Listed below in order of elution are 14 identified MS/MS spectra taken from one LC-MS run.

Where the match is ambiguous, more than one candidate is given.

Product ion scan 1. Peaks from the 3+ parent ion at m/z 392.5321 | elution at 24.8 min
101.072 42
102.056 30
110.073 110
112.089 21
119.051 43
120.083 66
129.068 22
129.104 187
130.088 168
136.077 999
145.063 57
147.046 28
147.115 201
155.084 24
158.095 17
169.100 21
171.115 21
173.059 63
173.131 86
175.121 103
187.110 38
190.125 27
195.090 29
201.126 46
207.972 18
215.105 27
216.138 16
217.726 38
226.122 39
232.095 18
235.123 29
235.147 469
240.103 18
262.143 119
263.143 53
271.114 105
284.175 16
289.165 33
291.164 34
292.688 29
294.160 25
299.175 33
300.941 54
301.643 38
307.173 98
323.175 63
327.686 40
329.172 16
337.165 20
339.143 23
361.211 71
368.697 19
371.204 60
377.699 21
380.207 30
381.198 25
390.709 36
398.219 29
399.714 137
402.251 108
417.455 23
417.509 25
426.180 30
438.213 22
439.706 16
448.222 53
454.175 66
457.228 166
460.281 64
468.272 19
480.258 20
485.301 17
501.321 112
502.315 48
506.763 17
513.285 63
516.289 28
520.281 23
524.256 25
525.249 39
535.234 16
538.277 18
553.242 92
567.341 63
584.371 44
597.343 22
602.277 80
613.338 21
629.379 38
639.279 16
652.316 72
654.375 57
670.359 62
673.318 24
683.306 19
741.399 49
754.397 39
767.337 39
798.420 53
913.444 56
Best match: YVDGSGHVVDK (prob. 0.99)
Bonds covered: 10 of 10
Matched peaks:
110.073 → immonium H
129.104 → y1-H2O
130.088 → y1-NH3
136.077 → immonium Y
145.063 → int GS
147.115 → y1
173.059 → int DG
187.110 → int VD-CO
195.090 → int GH
215.105 → int VD
235.147 → a2
262.143 → y2
263.143 → b2
294.160 → int GHV
299.175 → y5 2+
327.686 → y6 2+
339.143 → int GSGH
361.211 → y3
371.204 → y7 2+
390.709 → y8-H2O 2+
399.714 → y8 2+
448.222 → y9-H2O 2+
457.228 → y9 2+
460.281 → y4
506.763 → y10 2+
597.343 → y5
741.399 → y7
798.420 → y8
913.444 → y9
Likely co-fragmented peptide: RPGSM[Oxidation]GAVINR, 3+, precursor 391.88. Ions: y1 175.121, y2 289.165, b4 398.219, y3 402.251, y4 501.321, b6 602.277, y6 629.379, b7 673.318

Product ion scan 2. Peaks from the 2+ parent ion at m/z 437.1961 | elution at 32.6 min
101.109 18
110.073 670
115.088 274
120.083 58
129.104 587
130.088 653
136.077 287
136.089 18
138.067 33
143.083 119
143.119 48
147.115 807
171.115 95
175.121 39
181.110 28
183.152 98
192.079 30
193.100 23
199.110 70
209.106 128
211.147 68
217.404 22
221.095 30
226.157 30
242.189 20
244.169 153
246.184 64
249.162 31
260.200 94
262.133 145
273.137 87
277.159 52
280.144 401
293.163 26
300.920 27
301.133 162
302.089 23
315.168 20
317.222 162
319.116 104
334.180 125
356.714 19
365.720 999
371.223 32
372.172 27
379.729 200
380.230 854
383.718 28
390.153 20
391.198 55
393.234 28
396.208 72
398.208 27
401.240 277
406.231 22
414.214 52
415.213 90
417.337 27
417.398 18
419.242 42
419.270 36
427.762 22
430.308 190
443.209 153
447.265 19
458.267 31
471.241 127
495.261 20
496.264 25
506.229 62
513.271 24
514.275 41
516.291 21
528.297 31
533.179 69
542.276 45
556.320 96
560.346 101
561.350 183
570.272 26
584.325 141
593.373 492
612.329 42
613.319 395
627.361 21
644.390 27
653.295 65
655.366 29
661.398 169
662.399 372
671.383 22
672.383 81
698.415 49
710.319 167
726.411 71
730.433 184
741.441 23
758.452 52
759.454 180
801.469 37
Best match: YGFDSER (prob. 0.90)
Bonds covered: 5 of 6
Matched peaks:
120.083 → immonium F
136.077 → immonium Y
175.121 → y1
193.100 → a2
221.095 → b2
391.198 → y3
506.229 → y4
653.295 → y5
710.319 → y6
Likely co-fragmented peptide: AAHYLGIK, 2+, precursor 436.76. Ions: b2 143.083, y1 147.115, y2 260.200, b3 280.144, y3 317.222, y4 430.308, b4 443.209, y5 593.373, b6 613.319, y6 730.433, y7 801.469

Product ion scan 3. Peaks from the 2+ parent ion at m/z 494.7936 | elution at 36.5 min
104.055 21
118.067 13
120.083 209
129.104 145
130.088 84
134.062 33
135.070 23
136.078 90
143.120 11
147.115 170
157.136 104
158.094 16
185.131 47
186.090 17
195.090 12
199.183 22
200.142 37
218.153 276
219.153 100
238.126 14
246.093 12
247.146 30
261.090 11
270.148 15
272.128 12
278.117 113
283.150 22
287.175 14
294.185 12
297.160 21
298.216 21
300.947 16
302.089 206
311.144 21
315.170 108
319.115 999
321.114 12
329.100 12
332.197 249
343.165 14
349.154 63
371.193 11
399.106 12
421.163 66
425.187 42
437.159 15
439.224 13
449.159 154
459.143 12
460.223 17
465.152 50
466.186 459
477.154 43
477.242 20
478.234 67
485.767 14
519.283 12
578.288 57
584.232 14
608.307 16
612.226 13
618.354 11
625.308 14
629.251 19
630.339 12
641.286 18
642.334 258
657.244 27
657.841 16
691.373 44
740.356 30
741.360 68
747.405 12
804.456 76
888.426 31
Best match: AILITNSEK (prob. 0.90)
Bonds covered: 5 of 8
Matched peaks:
129.104 → y1-H2O
130.088 → y1-NH3
147.115 → y1
157.136 → a2
185.131 → b2
298.216 → b3
477.242 → y4
578.288 → y5
691.373 → y6
804.456 → y7

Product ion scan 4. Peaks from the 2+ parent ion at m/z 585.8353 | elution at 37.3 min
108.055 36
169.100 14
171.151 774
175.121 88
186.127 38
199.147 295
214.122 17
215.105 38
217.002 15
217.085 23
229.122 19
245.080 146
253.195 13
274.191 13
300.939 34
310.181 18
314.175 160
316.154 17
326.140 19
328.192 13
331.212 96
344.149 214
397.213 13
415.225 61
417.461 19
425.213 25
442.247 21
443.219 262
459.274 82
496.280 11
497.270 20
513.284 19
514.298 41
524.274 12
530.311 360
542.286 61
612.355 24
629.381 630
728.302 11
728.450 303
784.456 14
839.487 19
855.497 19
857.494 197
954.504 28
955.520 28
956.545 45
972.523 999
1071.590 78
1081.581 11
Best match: VVDEVVAQGVR (prob. 0.99)
Bonds covered: 10 of 10
Matched peaks:
171.151 → a2
175.121 → y1
199.147 → b2
215.105 → int VD
217.085 → int DE-CO
229.122 → int EV
245.080 → int DE
274.191 → y2
310.181 → int EVV-H2O
314.175 → b3
326.140 → int VDE-H2O
328.192 → int EVV
331.212 → y3
344.149 → int VDE
415.225 → a4
425.213 → b4-H2O
442.247 → y4-NH3
443.219 → b4
459.274 → y4
513.284 → y5-NH3
514.298 → a5
524.274 → b5-H2O
530.311 → y5
542.286 → b5
612.355 → y6-NH3
629.381 → y6
728.450 → y7
839.487 → y8-H2O
857.494 → y8
954.504 → y9-H2O
972.523 → y9
1071.590 → y10

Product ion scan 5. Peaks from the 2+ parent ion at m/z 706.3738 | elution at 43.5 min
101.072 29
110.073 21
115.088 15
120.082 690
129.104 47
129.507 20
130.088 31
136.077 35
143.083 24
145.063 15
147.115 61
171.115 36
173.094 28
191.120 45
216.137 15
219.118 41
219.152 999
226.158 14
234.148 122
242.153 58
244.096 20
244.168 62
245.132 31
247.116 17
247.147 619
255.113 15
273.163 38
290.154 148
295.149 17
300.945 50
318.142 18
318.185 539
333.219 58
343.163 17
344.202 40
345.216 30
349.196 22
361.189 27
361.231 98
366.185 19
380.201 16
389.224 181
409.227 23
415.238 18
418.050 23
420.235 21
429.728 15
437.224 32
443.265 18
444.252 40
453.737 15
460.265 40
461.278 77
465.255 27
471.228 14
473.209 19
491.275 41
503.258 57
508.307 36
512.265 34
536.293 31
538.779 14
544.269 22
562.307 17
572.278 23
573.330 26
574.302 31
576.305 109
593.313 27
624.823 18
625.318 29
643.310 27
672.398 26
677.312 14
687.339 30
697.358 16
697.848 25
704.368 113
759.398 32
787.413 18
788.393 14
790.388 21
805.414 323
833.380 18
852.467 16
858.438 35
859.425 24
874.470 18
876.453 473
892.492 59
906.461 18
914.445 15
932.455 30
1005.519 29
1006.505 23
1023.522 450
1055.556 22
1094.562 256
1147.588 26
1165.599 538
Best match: FVAAFATQDQVSK (prob. 0.99)
Bonds covered: 11 of 12
Matched peaks:
101.072 → immonium Q
115.088 → int AA-CO
120.082 → immonium F
129.104 → y1-H2O
130.088 → y1-NH3
143.083 → int AA
147.115 → y1
171.115 → int VA
173.094 → int AT
216.137 → y2-H2O
219.152 → a2
234.148 → y2
242.153 → int VAA
244.096 → int QD
247.147 → b2
290.154 → int AAF
318.185 → b3
333.219 → y3
343.163 → int DQV
361.189 → int AAFA
389.224 → b4
429.728 → y8-H2O 2+
443.265 → y4-H2O
444.252 → y4-NH3
461.278 → y4
471.228 → int QDQV
503.258 → y9-H2O 2+
512.265 → y9 2+
536.293 → b5
538.779 → y10-H2O 2+
574.302 → y11-H2O 2+
576.305 → y5
687.339 → y6-NH3
704.368 → y6
788.393 → y7-NH3
805.414 → y7
858.438 → y8-H2O
859.425 → y8-NH3
876.453 → y8
1005.519 → y9-H2O
1006.505 → y9-NH3
1023.522 → y9
1094.562 → y10
1147.588 → y11-H2O
1165.599 → y11

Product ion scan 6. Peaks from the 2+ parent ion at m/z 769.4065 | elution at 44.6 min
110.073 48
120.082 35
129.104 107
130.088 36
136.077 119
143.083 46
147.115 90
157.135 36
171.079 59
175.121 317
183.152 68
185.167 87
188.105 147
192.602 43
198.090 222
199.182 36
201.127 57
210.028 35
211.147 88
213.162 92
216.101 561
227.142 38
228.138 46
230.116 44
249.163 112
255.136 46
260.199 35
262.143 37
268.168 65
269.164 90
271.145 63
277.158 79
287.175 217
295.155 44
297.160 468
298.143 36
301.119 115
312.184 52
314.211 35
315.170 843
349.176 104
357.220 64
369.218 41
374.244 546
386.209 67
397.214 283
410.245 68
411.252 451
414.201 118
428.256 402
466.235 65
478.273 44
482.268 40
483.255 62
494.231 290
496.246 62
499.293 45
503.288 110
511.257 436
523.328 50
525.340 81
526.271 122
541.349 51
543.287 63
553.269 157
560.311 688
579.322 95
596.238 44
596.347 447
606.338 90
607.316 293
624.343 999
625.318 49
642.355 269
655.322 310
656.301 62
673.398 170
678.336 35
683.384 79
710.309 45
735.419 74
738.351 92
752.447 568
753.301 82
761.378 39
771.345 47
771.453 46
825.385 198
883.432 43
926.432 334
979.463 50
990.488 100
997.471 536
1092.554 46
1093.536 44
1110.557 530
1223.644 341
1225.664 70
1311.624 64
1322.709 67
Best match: NTVIIATSNAGFSDK (prob. 0.99)
Bonds covered: 12 of 14
Matched peaks:
120.082 → immonium F
129.104 → y1-H2O
130.088 → y1-NH3
147.115 → y1
188.105 → a2
198.090 → b2-H2O
216.101 → b2
262.143 → y2
287.175 → a3
297.160 → b3-H2O
298.143 → b3-NH3
314.211 → int TVI
315.170 → b3
349.176 → y3
410.245 → b4-H2O
428.256 → b4
496.246 → y4
523.328 → b5-H2O
553.269 → y5
738.351 → y7
825.385 → y8
926.432 → y9
979.463 → y10-H2O
997.471 → y10
1092.554 → y11-H2O
1093.536 → y11-NH3
1110.557 → y11
1223.644 → y12
1322.709 → y13

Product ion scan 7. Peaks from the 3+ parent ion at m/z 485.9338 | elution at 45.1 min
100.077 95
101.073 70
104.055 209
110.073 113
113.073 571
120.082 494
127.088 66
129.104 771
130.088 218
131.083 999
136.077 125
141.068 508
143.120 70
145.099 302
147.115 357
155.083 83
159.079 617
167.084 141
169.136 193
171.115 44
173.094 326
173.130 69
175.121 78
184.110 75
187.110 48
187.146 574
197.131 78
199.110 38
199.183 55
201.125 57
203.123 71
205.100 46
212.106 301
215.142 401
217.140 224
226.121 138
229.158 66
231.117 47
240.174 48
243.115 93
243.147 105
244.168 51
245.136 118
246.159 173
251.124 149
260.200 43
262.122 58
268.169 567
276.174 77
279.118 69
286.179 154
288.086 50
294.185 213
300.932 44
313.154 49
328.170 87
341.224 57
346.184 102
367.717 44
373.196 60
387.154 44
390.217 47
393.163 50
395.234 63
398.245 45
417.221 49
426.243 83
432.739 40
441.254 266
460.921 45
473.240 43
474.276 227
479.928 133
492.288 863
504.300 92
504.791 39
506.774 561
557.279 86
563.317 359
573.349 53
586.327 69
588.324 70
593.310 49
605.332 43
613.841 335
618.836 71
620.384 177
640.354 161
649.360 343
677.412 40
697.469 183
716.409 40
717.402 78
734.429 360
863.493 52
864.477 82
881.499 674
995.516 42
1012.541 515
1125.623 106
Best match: GTATLMFNKPTFK (prob. 0.99)
Bonds covered: 11 of 12
Matched peaks:
104.055 → immonium M
120.082 → immonium F
129.104 → y1-H2O
130.088 → y1-NH3
131.083 → a2
141.068 → b2-H2O
145.099 → int TA-CO
147.115 → y1
155.083 → int TA-H2O
159.079 → b2
171.115 → int PT-CO
173.094 → int TA
187.146 → int TL-CO
197.131 → int TL-H2O
199.110 → int PT
212.106 → b3-H2O
215.142 → int TL
217.140 → int LM-CO
243.147 → int NK
245.136 → int LM
251.124 → int MF-CO
262.122 → int FN
268.169 → int ATL-H2O
276.174 → y2-H2O
279.118 → int MF
286.179 → int ATL
294.185 → y2
313.154 → b4-H2O
328.170 → int TLM-H2O
346.184 → int TLM
367.717 → y6 2+
390.217 → int FNK
393.163 → int MFN
395.234 → y3
417.221 → int ATLM
426.243 → b5-H2O
432.739 → y7-NH3 2+
441.254 → y7 2+
474.276 → y4-H2O
479.928 → precursor-H2O 3+
492.288 → y4
506.774 → y8 2+
557.279 → b6-H2O
563.317 → y9 2+
605.332 → y10-NH3 2+
613.841 → y10 2+
620.384 → y5
640.354 → y11-H2O 2+
649.360 → y11 2+
717.402 → y6-NH3
734.429 → y6
863.493 → y7-H2O
864.477 → y7-NH3
881.499 → y7
995.516 → y8-NH3
1012.541 → y8
1125.623 → y9

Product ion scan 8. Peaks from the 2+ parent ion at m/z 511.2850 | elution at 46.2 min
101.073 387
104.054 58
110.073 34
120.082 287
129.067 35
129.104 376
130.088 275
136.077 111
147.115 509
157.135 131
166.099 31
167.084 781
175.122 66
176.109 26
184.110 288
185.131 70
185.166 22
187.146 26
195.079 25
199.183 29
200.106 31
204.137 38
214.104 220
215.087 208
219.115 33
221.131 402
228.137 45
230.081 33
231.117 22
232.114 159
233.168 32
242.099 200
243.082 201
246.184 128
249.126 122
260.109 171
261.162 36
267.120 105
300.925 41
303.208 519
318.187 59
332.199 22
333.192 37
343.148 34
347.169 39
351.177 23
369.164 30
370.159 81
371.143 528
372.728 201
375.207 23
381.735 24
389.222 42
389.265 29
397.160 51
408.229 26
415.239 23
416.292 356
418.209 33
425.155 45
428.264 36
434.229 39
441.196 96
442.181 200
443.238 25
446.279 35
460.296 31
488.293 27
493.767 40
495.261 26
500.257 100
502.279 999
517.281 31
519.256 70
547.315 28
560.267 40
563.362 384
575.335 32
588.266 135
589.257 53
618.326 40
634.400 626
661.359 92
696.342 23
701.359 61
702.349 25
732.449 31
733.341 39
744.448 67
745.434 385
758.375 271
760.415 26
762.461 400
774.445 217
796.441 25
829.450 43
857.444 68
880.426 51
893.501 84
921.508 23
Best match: QMQAFLGVK (prob. 0.99)
Bonds covered: 8 of 8
Matched peaks:
101.073 → a1
104.054 → immonium M
120.082 → immonium F
129.104 → y1-H2O
130.088 → y1-NH3
147.115 → y1
200.106 → int QA
219.115 → int AF
232.114 → a2
233.168 → int FL-CO
242.099 → b2-H2O
243.082 → b2-NH3
246.184 → y2
260.109 → b2
261.162 → int FL
303.208 → y3
318.187 → int FLG
332.199 → int AFL
370.159 → b3-H2O
371.143 → b3-NH3
381.735 → y7 2+
389.222 → int AFLG
416.292 → y4
441.196 → b4-H2O
442.181 → b4-NH3
502.279 → precursor-H2O 2+
563.362 → y5
588.266 → b5-H2O
589.257 → b5-NH3
634.400 → y6
701.359 → b6-H2O
745.434 → y7-NH3
758.375 → b7-H2O
762.461 → y7
857.444 → b8-H2O
893.501 → y8

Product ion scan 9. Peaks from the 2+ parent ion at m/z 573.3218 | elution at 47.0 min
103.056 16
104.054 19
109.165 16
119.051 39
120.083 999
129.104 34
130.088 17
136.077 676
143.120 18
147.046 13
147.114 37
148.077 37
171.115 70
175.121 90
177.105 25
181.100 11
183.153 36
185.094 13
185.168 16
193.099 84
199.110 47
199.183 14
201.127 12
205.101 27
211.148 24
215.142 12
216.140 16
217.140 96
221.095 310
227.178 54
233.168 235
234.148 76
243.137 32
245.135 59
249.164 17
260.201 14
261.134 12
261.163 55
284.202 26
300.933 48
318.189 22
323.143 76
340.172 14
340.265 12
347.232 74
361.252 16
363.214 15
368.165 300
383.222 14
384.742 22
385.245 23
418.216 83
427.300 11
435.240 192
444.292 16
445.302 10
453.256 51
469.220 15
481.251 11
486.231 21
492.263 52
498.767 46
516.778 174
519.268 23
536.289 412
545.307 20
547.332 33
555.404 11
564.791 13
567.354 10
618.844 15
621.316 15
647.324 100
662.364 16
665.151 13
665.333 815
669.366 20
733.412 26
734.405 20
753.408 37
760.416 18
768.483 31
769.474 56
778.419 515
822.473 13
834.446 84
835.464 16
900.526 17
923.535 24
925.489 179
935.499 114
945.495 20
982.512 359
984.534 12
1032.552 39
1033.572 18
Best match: IPTTADWTIK (prob. 0.90)
Bonds covered: 9 of 9
Matched peaks:
129.104 → y1-H2O
130.088 → y1-NH3
147.114 → y1
183.153 → a2
211.148 → b2
260.201 → y2
284.202 → a3
361.252 → y3
516.778 → y9 2+
547.332 → y4
662.364 → y5
733.412 → y6
834.446 → y7
935.499 → y8
1032.552 → y9

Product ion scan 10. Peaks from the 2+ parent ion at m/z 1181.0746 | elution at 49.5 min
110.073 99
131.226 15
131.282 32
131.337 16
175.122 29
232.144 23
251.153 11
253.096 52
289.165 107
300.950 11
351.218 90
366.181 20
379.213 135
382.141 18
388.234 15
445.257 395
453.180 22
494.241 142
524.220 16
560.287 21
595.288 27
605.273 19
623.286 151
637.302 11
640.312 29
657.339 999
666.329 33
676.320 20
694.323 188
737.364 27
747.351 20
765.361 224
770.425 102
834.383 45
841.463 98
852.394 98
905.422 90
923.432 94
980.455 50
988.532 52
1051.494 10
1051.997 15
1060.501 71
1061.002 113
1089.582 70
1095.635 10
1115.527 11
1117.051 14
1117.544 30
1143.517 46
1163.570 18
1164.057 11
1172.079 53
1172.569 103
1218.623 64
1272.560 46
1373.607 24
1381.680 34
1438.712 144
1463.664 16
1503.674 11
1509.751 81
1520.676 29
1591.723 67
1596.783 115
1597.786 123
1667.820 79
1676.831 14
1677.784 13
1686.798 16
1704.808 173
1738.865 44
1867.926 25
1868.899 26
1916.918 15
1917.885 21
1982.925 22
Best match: GALHDEAASAGYETFAIPDGVGGR (prob. 0.99)
Bonds covered: 22 of 23
Matched peaks:
110.073 → immonium H
175.122 → y1
232.144 → y2
251.153 → int LH
253.096 → int HD
289.165 → y3
351.218 → a4
366.181 → int LHD
379.213 → b4
382.141 → int HDE
388.234 → y4
445.257 → y5
453.180 → int HDEA
494.241 → b5
560.287 → y6
595.288 → a6
605.273 → b6-H2O
623.286 → b6
640.312 → y7-NH3
657.339 → y7
666.329 → a7
694.323 → b7
737.364 → a8
747.351 → b8-H2O
765.361 → b8
770.425 → y8
834.383 → b9-H2O
841.463 → y9
852.394 → b9
905.422 → b10-H2O
923.432 → b10
980.455 → b11
988.532 → y10
1051.494 → y21-H2O 2+
1051.997 → y21-H2O 2+ isotope
1060.501 → y21 2+
1061.002 → y21 2+ isotope
1089.582 → y11
1115.527 → a12
1117.051 → y22 2+
1117.544 → y22 2+ isotope
1143.517 → b12
1172.569 → precursor-NH3 2+
1218.623 → y12
1272.560 → b13
1373.607 → b14
1381.680 → y13
1438.712 → y14
1509.751 → y15
1520.676 → b15
1591.723 → b16
1596.783 → y16
1597.786 → y16 isotope
1667.820 → y17
1686.798 → b17-H2O
1704.808 → b17
1738.865 → y18
1982.925 → y20

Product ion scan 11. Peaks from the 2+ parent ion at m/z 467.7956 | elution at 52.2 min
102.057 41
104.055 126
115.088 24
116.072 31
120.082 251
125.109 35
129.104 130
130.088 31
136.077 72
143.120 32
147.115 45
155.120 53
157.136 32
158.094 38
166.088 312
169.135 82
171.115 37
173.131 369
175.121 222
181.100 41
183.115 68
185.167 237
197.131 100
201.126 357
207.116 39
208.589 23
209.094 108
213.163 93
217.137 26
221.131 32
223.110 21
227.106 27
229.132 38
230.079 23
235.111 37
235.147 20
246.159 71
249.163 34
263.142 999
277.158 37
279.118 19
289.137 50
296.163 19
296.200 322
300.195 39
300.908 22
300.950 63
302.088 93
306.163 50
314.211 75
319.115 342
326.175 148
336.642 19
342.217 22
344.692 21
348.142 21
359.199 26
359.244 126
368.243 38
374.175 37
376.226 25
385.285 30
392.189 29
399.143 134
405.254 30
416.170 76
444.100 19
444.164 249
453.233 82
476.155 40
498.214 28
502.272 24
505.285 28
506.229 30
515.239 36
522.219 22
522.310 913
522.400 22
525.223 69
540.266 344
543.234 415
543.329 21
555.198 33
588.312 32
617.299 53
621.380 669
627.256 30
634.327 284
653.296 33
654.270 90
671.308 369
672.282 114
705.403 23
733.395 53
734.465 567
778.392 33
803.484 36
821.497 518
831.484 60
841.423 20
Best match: LSLVYLAR (prob. 0.99)
Bonds covered: 7 of 7
Matched peaks:
136.077 → immonium Y
158.094 → y1-NH3
173.131 → a2
175.121 → y1
183.115 → b2-H2O
201.126 → b2
229.132 → y2-NH3
246.159 → y2
296.200 → b3-H2O
300.195 → int SLV
314.211 → b3
342.217 → y3-NH3
359.244 → y3
376.226 → int LVY
505.285 → y4-NH3
522.310 → y4
621.380 → y5
734.465 → y6
803.484 → y7-H2O
821.497 → y7

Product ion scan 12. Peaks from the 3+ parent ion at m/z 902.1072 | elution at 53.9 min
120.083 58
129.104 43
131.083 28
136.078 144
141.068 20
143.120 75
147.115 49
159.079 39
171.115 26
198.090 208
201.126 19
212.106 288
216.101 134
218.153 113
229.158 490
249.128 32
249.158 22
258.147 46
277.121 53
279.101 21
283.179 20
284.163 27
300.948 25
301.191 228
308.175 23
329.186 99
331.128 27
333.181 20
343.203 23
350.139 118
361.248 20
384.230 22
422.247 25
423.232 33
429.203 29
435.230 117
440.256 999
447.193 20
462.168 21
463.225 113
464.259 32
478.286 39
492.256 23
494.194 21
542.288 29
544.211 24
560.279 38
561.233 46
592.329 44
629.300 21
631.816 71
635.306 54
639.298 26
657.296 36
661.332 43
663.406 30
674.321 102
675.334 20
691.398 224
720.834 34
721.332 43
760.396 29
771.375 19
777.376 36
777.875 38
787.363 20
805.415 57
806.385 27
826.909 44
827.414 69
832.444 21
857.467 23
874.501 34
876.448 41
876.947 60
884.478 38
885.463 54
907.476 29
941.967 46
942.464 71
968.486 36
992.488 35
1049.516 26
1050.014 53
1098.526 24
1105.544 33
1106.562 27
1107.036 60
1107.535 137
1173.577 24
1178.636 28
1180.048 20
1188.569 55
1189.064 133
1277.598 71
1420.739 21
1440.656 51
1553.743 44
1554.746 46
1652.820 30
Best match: ASGLYDNTMVVLYGDHYGISNTDAK (prob. 0.90)
Bonds covered: 19 of 24
Matched peaks:
129.104 → y1-H2O
131.083 → a2
136.078 → immonium Y
141.068 → b2-H2O
147.115 → y1
159.079 → b2
198.090 → b3-H2O
201.126 → y2-NH3
216.101 → b3
218.153 → y2
258.147 → int SGL
301.191 → a4
329.186 → b4
331.128 → int DNT
333.181 → y3
462.168 → int DNTM
464.259 → a5
492.256 → b5
494.194 → int YDNT
635.306 → y6
639.298 → y12 2+
720.834 → y13 2+
721.332 → b7
777.376 → y14 2+
777.875 → y14 2+ isotope
805.415 → y8
826.909 → y15 2+
827.414 → y15 2+ isotope
876.448 → y16 2+
876.947 → y16 2+ isotope
941.967 → y17 2+
942.464 → y17 2+ isotope
968.486 → y9
992.488 → y18 2+
1049.516 → y19 2+
1050.014 → y19 2+ isotope
1105.544 → y10
1107.036 → y20 2+
1107.535 → y20 2+ isotope
1180.048 → y21-NH3 2+
1188.569 → y21 2+
1189.064 → y21 2+ isotope
1277.598 → y12
1440.656 → y13
1553.743 → y14
1554.746 → y14 isotope
1652.820 → y15

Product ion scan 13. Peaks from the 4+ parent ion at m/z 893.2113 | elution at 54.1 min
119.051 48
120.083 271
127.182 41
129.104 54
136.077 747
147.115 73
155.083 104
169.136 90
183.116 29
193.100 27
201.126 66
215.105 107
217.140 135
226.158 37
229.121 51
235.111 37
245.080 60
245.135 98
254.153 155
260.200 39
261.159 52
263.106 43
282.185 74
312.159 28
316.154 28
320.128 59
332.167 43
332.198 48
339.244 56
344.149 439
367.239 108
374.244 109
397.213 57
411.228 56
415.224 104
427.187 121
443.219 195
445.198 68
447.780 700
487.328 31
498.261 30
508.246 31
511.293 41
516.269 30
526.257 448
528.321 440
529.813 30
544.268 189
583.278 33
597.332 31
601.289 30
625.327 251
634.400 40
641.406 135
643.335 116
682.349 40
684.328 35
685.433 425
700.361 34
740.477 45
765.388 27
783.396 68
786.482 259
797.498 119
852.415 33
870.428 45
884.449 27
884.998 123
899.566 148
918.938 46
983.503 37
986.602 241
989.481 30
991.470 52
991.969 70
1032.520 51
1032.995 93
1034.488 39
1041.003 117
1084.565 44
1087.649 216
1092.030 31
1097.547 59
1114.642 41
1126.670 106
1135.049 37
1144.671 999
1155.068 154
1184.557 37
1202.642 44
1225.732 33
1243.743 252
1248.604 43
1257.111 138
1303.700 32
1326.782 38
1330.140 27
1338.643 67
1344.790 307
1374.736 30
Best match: LMSPSPVHYGDKPNENTNVIDFGYPGVLPVANK (prob. 0.99)
Bonds covered: 17 of 32
Matched peaks:
120.083 → immonium F
129.104 → y1-H2O
136.077 → immonium Y
147.115 → y1
217.140 → a2
245.135 → b2
254.153 → int PGV
261.159 → y2
320.128 → int DFG
332.167 → b3
332.198 → y3
367.239 → int PGVL
447.780 → y9 2+
511.293 → y5-NH3
526.257 → b10-H2O 2+
528.321 → y5
641.406 → y6
740.477 → y7
797.498 → y8
991.470 → b18 2+
991.969 → b18 2+ isotope
1041.003 → b19 2+
1097.547 → b20 2+
1114.642 → y11
1155.068 → b21 2+
1184.557 → b11
1248.604 → b23-NH3 2+
1257.111 → b23 2+
1338.643 → b24 2+

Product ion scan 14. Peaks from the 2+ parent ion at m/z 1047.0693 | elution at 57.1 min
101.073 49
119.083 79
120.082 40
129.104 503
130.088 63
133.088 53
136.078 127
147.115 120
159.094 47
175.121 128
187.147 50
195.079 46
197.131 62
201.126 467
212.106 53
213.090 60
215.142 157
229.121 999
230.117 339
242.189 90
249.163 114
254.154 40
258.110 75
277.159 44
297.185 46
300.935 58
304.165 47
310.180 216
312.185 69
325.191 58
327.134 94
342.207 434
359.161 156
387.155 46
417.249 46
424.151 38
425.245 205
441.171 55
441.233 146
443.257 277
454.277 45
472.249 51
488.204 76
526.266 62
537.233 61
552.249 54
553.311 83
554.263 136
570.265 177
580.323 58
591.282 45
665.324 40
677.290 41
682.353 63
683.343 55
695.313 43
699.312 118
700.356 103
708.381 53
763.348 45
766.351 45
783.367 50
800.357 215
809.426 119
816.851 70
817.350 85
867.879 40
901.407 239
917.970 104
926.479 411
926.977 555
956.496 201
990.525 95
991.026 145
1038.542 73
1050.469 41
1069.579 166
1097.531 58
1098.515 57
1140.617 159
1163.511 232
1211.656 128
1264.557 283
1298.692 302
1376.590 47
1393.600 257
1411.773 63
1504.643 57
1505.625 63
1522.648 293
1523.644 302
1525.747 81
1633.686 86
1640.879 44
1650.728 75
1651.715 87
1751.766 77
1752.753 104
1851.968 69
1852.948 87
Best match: IKPDNNLSAALFTQYLER (prob. 0.99)
Bonds covered: 13 of 17
Matched peaks:
101.073 → immonium Q
120.082 → immonium F
136.078 → immonium Y
175.121 → y1
242.189 → b2
304.165 → y2
417.249 → y3
708.381 → y5
809.426 → y6
917.970 → y16-NH3 2+
926.479 → y16 2+
926.977 → y16 2+ isotope
956.496 → y7
990.525 → y17 2+
991.026 → y17 2+ isotope
1069.579 → y8
1140.617 → y9
1211.656 → y10
1298.692 → y11
1411.773 → y12
Likely co-fragmented peptide: DLLTQEETDFTTEEMYK, 2+, precursor 1046.98. Ions: y1 147.115, b2 229.121, y2 310.180, b3 342.207, b4 443.257, y4 570.265, y5 699.312, b6 700.356, y6 800.357, y7 901.407, y9 1163.511, y10 1264.557, y11 1393.600, y12 1522.648

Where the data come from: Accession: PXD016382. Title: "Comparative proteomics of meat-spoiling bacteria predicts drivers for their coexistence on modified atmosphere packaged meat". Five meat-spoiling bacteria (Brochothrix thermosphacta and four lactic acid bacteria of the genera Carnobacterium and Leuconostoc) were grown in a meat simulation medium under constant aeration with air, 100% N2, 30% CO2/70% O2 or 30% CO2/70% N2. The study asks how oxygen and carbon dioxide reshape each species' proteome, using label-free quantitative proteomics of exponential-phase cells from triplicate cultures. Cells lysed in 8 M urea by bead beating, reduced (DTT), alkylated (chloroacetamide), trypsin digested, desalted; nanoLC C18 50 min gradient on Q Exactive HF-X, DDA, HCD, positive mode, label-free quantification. The peptides come from proteins digested with trypsin. MS instrument: Q Exactive HF-X | fragmentation: HCD.